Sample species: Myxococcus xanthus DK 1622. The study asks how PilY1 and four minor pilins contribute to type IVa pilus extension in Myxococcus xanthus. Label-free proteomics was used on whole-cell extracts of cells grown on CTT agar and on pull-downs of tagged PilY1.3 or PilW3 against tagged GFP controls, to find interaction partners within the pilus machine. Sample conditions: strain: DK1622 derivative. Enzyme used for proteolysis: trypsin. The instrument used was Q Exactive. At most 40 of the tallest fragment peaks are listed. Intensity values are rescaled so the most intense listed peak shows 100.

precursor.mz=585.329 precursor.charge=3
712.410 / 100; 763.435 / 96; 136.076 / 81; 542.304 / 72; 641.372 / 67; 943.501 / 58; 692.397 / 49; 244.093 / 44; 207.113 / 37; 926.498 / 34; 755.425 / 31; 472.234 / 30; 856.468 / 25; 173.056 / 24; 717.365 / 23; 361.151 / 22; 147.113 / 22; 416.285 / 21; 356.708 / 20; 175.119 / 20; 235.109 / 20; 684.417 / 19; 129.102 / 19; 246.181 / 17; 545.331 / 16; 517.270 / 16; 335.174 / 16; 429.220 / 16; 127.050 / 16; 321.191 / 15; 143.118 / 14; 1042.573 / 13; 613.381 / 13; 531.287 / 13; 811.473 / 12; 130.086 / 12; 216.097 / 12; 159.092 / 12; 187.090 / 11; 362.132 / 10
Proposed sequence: RNSALVAVSTGLLHGMK
Match probability: 99%
Could also be: none close
Formula: C75H132N24O22S; Calculated mass: 1752.9669 Da; Cleavages seen: 10 of 16; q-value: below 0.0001; Protein: Protease HtpX homolog (htpX, Q1DEU3); Location: 126-142; Species: Myxococcus xanthus; Observed mass: 1752.965 Da; Order taken from the database: R1-A4, G11-L13, G15-M16
Assigned peaks:
147.113 → y1
335.174 → y3
472.234 → y4
755.425 → y7
856.468 → y8
943.501 → y9
1042.573 → y10
429.220 → b4
542.304 → b5
641.372 → b6
321.191 → b6++
712.410 → b7
356.708 → b7++
811.473 → b8
129.102 → y1-H2O
130.086 → y1-NH3
613.381 → a6
684.417 → a7